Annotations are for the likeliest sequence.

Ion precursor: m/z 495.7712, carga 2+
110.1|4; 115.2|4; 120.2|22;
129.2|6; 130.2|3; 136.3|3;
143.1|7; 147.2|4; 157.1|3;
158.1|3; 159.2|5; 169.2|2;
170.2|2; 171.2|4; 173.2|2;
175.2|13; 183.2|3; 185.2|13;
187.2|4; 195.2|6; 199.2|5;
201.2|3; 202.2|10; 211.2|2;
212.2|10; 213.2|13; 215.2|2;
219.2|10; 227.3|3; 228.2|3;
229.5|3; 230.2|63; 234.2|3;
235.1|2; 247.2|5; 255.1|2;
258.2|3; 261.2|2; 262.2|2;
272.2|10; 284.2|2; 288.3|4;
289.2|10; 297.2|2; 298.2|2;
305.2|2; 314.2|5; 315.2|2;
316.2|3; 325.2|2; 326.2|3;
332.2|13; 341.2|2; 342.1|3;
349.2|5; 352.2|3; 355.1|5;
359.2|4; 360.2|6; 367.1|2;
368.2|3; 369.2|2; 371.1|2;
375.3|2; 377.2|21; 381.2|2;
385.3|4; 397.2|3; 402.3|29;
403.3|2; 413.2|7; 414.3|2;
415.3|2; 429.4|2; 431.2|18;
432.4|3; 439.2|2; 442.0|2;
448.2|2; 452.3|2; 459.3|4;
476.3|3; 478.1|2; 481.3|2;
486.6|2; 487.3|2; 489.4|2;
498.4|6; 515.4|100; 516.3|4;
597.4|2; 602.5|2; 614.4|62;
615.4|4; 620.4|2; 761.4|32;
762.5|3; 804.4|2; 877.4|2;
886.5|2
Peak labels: y1+ (175.2); y2+ (289.2); y3+ (402.3); y4+ (515.4); y5+ (614.4); y6+ (761.4); b2+ (230.2); b3+ (377.2); b4+ (476.3); y2-NH3+ (272.2); y3-NH3+ (385.3); y4-NH3+ (498.4); b2-H2O+ (212.2); b2-NH3+ (213.2); b3-H2O+ (359.2); b3-NH3+ (360.2); b4-NH3+ (459.3); a2+ (202.2); a3+ (349.2); Imm-F (120.2); y3+ isotope (403.3); y4+ isotope (516.3); y5+ isotope (615.4); y6+ isotope (762.5)
Putative peptide: DNFVLLNR, 0.99
Mods: none | Chemical formula: C44H71N13O13 | Calculated mass: 989.5294 Da | Precursor mass error: -1.6 ppm | Explained intensity: 63% | Backbone bonds with an ion: 6 of 7 | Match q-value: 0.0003 | Neutral mass: 989.528 Da

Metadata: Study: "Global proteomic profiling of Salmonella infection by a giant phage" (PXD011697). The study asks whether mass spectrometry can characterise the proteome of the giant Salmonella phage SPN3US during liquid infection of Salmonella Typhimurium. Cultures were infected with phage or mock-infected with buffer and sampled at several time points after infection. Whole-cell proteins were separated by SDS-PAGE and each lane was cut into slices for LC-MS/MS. Sample conditions: organism: Salmonella enterica serovar Typhimurium; material: cells; medium: M9CA medium with glucose. Peptides were produced with trypsin as the protease. Data were collected on Orbitrap Fusion Lumos. Fragment m/z values are accurate only to about 0.5.